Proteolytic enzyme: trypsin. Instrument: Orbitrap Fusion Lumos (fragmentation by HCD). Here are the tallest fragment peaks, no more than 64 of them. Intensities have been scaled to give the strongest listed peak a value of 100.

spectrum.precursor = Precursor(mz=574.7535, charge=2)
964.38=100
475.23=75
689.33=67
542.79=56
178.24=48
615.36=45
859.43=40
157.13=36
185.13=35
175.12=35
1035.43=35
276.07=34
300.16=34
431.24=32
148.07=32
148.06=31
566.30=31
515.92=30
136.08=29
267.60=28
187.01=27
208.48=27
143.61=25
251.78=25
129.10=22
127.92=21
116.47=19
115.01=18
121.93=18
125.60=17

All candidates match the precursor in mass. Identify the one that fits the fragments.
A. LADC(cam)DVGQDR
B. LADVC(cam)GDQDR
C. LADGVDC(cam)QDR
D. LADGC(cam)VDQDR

Select A (LADC(cam)DVGQDR).

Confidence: near certain, 99%
Assignments:
y1: 175.12
y4: 475.23
y6: 689.33
y8: 964.38
y9: 1035.43
b2: 185.13
b3: 300.16
a2: 157.13